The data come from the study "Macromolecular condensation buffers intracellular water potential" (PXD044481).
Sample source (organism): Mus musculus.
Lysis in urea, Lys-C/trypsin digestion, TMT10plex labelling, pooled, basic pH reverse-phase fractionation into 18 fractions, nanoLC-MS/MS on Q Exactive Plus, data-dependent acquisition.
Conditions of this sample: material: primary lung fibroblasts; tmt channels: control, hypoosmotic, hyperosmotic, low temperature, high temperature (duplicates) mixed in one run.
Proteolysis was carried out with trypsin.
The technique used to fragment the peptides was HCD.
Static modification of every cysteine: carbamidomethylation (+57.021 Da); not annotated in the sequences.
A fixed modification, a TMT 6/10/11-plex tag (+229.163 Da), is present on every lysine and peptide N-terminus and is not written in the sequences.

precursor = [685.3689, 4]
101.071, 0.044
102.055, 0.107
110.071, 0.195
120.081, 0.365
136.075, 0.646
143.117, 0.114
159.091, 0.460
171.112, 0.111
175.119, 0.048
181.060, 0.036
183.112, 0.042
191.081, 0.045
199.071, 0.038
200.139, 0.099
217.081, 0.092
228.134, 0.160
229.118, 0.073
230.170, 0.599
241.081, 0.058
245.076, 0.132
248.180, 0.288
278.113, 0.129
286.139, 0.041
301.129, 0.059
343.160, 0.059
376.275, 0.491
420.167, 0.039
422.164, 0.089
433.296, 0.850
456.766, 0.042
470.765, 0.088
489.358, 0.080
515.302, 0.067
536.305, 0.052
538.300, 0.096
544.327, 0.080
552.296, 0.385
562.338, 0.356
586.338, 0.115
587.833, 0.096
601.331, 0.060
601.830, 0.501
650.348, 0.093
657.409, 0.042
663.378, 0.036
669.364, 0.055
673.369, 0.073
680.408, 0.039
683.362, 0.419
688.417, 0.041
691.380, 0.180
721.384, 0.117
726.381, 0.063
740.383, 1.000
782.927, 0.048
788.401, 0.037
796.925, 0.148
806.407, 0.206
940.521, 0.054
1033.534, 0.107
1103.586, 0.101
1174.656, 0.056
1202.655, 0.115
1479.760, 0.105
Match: RFFPYYVYNIIGGLDEEGK
Conf.: 0.99
PTMs: only the fixed ones
Formula: C125[13C]8H194N26[15N]2O34
Precursor mass error: -2.1 ppm
Explained intensity: 76%
Cleavages seen: 13 of 18
Protein match: Proteasome subunit beta type-1 (Psmb1, O09061)
Residues: 127-145
Measured neutral mass: 2737.446 Da
Order not fixed by the main ion series: R1-F3, P4-Y5, G12-L14
What each peak is:
101.071, 0.044 "n/a"
102.055, 0.107 "imm(E)"
110.071, 0.195 "n/a"
120.081, 0.365 "imm(F)"
136.075, 0.646 "imm(Y)"
143.117, 0.114 "int. IG-CO"
159.091, 0.460 "n/a"
171.112, 0.111 "int. IG"
175.119, 0.048 "n/a"
181.060, 0.036 "n/a"
183.112, 0.042 "n/a"
191.081, 0.045 "n/a"
199.071, 0.038 "n/a"
200.139, 0.099 "int. NI-CO"
217.081, 0.092 "int. DE-CO"
228.134, 0.160 "int. NI"
229.118, 0.073 "int. LD"
230.170, 0.599 "whole tag"
241.081, 0.058 "n/a"
245.076, 0.132 "int. DE"
248.180, 0.288 "n/a"
278.113, 0.129 "int. YN"
286.139, 0.041 "int. GLD"
301.129, 0.059 "n/a"
343.160, 0.059 "int. GGLD"
376.275, 0.491 "y1"
420.167, 0.039 "n/a"
422.164, 0.089 "n/a"
433.296, 0.850 "y2"
456.766, 0.042 "n/a"
470.765, 0.088 "b5(2+)"
489.358, 0.080 "n/a"
515.302, 0.067 "n/a"
536.305, 0.052 "n/a"
538.300, 0.096 "n/a"
544.327, 0.080 "y3-H2O"
552.296, 0.385 "b6(2+)"
562.338, 0.356 "y3"
586.338, 0.115 "n/a"
587.833, 0.096 "n/a"
601.331, 0.060 "n/a"
601.830, 0.501 "b7(2+)"
650.348, 0.093 "n/a"
657.409, 0.042 "n/a"
663.378, 0.036 "b3-NH3"
669.364, 0.055 "n/a"
673.369, 0.073 "y4-H2O"
680.408, 0.039 "b3"
683.362, 0.419 "b8(2+)"
688.417, 0.041 "n/a"
691.380, 0.180 "y4"
721.384, 0.117 "n/a"
726.381, 0.063 "n/a"
740.383, 1.000 "b9(2+)"
782.927, 0.048 "n/a"
788.401, 0.037 "y5-H2O"
796.925, 0.148 "b10(2+)"
806.407, 0.206 "y5"
940.521, 0.054 "b5"
1033.534, 0.107 "y8"
1103.586, 0.101 "b6"
1174.656, 0.056 "a7"
1202.655, 0.115 "b7"
1479.760, 0.105 "b9"